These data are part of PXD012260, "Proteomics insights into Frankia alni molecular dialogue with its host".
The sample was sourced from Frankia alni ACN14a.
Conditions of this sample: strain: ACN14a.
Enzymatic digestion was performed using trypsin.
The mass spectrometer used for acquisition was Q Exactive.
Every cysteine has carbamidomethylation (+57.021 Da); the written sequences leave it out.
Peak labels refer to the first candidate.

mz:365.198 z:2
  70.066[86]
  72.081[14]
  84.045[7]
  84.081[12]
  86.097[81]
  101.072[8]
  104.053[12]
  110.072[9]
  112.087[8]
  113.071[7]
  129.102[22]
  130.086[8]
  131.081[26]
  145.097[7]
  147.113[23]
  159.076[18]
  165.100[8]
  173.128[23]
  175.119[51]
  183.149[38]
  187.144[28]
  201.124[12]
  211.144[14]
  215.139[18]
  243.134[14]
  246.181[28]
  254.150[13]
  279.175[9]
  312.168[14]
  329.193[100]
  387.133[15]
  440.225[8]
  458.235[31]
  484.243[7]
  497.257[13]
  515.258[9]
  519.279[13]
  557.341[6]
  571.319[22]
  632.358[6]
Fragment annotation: 175.119 y_1+ +R | 329.193 y_3+ +PG | 458.235 y_4+ +E | 571.319 y_5+ +L | 159.076 b_2+ +AS | 312.168 y_3-NH3+ | 440.225 y_4-H2O+ | 254.150 b_3-H2O+ | 131.081 a_2+ | 173.128 internal SL-CO | 201.124 internal SL | 215.139 internal LE-CO | 243.134 internal LE | 70.066 imm(P) | 84.045 imm(E-H2O) | 86.097 imm(L/I) | 112.087 imm(R-NH3)
Ranking:
1) ASLEPGR (0.99)
Mods: none | Elemental formula: C30H52N10O11 | Calculated monoisotopic mass: 728.3817 Da | Matched intensity: 63% | Bond coverage: 4 of 6 | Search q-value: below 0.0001 | Order not shown by the fragments: A1-S2, P5-G6